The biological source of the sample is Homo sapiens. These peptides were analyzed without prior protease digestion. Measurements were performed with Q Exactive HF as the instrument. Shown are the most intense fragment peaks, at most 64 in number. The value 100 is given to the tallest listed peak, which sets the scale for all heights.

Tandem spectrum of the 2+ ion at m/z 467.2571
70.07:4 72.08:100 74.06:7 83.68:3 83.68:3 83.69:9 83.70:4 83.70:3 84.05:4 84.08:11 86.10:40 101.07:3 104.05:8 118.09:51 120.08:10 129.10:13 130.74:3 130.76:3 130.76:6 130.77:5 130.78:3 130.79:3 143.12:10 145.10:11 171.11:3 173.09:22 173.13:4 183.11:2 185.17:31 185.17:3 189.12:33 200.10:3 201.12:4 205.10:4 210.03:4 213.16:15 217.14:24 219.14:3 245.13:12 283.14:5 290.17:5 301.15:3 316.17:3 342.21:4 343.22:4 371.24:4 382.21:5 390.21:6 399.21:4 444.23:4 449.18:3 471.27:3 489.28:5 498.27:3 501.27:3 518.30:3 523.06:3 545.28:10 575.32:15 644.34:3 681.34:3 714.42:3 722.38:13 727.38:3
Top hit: MIAQTVTAV [0.99]
Calculated mass: 932.5001 Da
Explained intensity: 61%
Bond coverage: 7 of 8
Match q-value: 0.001
Observed mass: 932.500 Da
Order not shown by the fragments: M1-I2
Peak annotations: 118.09 y1 | 189.12 y2 | 290.17 y3 | 245.13 b2 | 316.17 b3 | 444.23 b4 | 545.28 b5 | 644.34 b6 | 171.11 y2-H2O | 727.38 b7-H2O | 217.14 a2 | 145.10 int(TA-CO) | 173.09 int(TA) | 173.13 int(TV-CO) | 183.11 int(TV-H2O) | 200.10 int(AQ) | 201.12 int(TV) | 283.14 int(AQT-H2O) | 301.15 int(AQT) | 72.08 immonium V | 74.06 immonium T | 84.05 immonium Q-NH3 | 86.10 immonium L/I | 101.07 immonium Q | 104.05 immonium M